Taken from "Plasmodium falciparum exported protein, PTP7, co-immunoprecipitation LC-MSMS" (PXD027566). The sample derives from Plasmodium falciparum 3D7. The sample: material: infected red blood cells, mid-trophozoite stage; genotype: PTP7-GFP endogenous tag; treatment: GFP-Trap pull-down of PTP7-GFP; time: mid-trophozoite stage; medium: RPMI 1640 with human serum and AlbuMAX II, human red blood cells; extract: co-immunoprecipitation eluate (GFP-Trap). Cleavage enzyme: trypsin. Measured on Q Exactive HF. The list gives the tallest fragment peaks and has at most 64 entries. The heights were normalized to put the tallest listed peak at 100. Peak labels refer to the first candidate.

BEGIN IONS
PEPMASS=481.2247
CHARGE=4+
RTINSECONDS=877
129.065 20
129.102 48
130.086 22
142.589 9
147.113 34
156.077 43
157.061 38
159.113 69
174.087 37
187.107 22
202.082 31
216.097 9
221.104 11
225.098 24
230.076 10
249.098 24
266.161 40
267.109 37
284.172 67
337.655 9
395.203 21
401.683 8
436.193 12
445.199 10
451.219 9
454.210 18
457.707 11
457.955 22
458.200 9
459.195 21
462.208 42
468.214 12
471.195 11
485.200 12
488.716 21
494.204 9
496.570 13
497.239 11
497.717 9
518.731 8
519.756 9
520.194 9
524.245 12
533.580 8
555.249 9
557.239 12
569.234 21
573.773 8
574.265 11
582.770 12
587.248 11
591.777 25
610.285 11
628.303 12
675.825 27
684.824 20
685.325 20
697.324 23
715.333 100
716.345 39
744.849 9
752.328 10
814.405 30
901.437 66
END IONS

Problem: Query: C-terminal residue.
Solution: Lysine (K)

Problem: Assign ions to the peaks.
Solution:
147.113 y1
284.172 y2
142.589 y2(2+)
628.303 y5
715.333 y6
814.405 y7
901.437 y8
451.219 y8(2+)
519.756 y9(2+)
591.777 y11(2+)
684.824 y13(2+)
574.265 y16(3+)
202.082 b2
129.102 y1-18
130.086 y1-17
266.161 y2-18
395.203 y3-18
524.245 y4-17
610.285 y5-18
697.324 y6-18
582.770 y11-18(2+)
675.825 y13-18(2+)
744.849 y14-17(2+)
174.087 a2
159.113 int(SV-28)
187.107 int(SV)
216.097 int(SQ)
225.098 int(HS)
249.098 int(EH-18)
267.109 int(EH)
685.325 y13(2+)+i

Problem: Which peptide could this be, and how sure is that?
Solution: NSSQHSVGSHSVSSQEHK (99%)

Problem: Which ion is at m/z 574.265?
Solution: The peak at m/z 574.265 is y16(3+): the last 16 residues (SQHSVGSHSVSSQEHK), charge 3+.